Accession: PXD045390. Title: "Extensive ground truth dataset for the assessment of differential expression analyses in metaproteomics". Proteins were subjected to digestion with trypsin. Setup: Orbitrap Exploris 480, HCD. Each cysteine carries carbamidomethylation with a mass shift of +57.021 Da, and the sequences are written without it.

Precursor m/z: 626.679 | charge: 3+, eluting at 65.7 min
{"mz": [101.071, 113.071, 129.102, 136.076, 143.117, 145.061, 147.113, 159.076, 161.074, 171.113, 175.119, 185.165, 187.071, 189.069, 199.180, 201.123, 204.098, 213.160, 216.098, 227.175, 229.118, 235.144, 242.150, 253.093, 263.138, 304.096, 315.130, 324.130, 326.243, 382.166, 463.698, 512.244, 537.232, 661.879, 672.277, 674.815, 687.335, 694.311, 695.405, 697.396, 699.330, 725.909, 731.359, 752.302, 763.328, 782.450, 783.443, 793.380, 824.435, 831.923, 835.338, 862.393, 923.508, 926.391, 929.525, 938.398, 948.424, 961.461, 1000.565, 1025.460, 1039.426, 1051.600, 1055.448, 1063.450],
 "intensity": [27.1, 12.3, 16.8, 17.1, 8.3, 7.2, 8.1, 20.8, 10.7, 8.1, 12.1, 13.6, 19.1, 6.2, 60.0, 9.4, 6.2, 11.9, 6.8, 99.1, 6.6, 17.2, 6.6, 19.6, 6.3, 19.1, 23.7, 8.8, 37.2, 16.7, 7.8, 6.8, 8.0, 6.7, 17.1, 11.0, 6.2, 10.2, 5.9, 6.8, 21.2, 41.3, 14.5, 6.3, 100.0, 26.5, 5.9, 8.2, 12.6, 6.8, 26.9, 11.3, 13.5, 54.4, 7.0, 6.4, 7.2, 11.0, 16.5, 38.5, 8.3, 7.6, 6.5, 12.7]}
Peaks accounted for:
| m/z | ion |
|---|---|
| 175.119 | y1 +R |
| 824.435 | y8 |
| 923.508 | y9 +V |
| 1051.600 | y10 +K |
| 661.879 | y13(2+) +SAL |
| 697.396 | y14(2+) +A |
| 725.909 | y15(2+) +G |
| 782.450 | y16(2+) +L |
| 187.071 | b2 +DA |
| 315.130 | b3 +Q |
| 159.076 | a2 |
| 101.071 | imm Q |
Candidate: DAQLGASALKVEAGHAAIR 99%
Molecular formula: C80H136N26O26; Bonds covered: 9 of 18; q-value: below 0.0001; Precursor neutral mass: 1877.015 Da; Order taken from the database: D1-A2, S7-L9, E12-I18
Probably mixed in: LLVYPENM[Oxidation]EK (2+, m/z 626.32): y1 147.113, b2 227.175, b3 326.243, y4 537.232, y6 763.328, y7 926.391, y8 1025.460